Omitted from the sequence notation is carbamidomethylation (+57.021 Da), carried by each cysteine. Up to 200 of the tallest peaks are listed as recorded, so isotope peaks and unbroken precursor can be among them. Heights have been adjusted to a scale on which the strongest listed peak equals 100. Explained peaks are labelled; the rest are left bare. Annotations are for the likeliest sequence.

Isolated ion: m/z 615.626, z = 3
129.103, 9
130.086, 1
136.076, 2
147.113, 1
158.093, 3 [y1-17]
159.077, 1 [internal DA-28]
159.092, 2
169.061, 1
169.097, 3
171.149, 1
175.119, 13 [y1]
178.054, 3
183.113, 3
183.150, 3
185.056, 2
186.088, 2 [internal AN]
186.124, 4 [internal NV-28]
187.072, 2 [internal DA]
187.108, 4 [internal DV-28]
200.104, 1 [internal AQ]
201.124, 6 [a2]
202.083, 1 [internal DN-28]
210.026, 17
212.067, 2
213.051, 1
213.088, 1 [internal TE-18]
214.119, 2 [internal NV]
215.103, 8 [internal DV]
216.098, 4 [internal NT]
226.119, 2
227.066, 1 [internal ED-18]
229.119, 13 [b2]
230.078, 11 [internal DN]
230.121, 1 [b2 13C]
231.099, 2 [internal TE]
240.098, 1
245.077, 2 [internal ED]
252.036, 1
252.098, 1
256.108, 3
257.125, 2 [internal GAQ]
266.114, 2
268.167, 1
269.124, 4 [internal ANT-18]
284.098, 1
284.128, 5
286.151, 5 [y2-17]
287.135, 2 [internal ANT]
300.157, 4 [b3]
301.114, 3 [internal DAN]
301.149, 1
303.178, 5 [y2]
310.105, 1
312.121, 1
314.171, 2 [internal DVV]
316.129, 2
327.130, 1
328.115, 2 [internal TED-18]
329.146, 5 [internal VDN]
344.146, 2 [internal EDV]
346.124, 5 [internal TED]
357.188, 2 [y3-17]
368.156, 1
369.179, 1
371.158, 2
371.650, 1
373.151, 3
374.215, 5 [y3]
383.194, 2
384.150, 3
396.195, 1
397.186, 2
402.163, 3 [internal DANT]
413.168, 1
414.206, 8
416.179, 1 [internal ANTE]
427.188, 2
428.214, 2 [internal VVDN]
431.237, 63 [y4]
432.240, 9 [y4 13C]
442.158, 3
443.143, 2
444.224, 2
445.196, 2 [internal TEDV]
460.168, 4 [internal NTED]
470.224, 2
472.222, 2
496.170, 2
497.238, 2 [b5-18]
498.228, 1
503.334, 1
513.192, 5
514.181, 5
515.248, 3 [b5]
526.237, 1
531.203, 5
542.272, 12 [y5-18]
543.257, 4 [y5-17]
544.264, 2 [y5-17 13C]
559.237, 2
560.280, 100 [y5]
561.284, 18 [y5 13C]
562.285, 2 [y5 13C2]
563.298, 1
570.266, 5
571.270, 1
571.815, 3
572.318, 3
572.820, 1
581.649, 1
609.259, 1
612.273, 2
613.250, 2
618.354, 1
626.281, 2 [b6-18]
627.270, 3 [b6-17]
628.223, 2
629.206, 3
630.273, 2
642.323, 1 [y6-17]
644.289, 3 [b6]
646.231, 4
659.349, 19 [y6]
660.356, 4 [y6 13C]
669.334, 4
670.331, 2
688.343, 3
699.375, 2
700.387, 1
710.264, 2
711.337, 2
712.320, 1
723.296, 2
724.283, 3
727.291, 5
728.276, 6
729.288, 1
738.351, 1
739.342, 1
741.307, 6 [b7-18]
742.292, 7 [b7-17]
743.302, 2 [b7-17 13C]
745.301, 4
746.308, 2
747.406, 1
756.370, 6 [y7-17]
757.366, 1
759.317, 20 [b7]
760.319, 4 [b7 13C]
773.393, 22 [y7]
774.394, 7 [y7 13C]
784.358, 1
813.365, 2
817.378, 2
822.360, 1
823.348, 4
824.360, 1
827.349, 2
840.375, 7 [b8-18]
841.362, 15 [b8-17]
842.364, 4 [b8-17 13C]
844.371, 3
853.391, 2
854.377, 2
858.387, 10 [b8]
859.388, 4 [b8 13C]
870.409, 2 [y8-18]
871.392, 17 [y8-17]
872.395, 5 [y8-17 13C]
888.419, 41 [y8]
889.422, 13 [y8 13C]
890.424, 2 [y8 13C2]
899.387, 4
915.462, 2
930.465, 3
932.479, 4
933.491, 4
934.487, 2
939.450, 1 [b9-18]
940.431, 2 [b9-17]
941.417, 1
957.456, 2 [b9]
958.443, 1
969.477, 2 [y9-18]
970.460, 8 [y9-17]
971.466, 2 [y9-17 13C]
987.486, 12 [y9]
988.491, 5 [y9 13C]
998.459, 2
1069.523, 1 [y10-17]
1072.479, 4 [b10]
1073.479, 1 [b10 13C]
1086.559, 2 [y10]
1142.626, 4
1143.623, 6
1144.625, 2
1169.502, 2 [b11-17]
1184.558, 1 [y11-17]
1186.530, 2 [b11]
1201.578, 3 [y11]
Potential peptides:
  IDANTEDVVDNVEGAQR (prob. 0.99)
Backbone bonds with an ion: 14 of 16
Protein match: t-SNARE coiled-coil homology domain-containing protein (FUG_LOCUS251640, A0A2H3GW68)
Position in protein: 270-286
Organism: Gibberella zeae
Measured neutral mass: 1843.856 Da
Order not shown by the fragments: I1-D2, N4-T5
Likely also present: VKWEGVPIGQEDVTKR, charge 3, m/z 614.33; its peaks: y4 503.334, y5 618.354, y6 747.406, y8 932.479, y10 1142.626

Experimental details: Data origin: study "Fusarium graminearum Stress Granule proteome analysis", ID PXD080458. Origin (species): Fusarium graminearum. Experimental condition: extract: stress granule-enriched fraction. The proteins underwent trypsin digestion. For these measurements the instrument was Q Exactive.